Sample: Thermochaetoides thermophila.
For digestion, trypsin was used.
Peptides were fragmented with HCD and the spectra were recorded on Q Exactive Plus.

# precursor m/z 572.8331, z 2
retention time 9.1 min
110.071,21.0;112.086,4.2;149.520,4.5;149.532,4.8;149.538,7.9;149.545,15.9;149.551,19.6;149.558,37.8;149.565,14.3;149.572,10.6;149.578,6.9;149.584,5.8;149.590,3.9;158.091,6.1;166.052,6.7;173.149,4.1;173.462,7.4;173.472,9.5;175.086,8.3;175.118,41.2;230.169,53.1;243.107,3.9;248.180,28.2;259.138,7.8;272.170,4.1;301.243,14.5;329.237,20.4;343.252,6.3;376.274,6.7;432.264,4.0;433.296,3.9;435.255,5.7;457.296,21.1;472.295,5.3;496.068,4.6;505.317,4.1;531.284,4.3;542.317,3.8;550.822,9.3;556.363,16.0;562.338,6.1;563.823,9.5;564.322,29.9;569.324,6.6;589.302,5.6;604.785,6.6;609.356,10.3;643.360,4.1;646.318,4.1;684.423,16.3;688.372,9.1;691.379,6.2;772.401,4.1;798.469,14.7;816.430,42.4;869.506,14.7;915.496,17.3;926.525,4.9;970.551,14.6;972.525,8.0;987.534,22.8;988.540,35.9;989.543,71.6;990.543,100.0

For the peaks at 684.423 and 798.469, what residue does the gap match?
For a gap of 114.046, the match is asparagine (N), with residue mass 114.043.

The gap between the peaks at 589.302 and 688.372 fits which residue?
Observed difference: 99.070. Matching residue: valine (V). Residue mass: 99.068.

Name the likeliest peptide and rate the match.
(tmt)-VQVQNATR
Reliability: 99%

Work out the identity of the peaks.
immonium R-NH3 at 112.086, y1-NH3 at 158.091, y1 at 175.118, cleaved tag at 230.169, y2-NH3 at 259.138, a1 at 301.243, b1 at 329.237, b2 at 457.296, b3 at 556.363, p-H2O²⁺ at 563.823, p-NH3²⁺ at 564.322, y5 at 589.302, b4 at 684.423, y6 at 688.372, b5 at 798.469, y7 at 816.430, b6 at 869.506, b7 at 970.551

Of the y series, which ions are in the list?
y1, y5, y6 and y7.

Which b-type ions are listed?
b1, b2, b3, b4, b5, b6 and b7.

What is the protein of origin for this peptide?
WSC domain-containing protein (CTHT_0037010, G0S7P0, Chaetomium thermophilum), residues 38 to 45.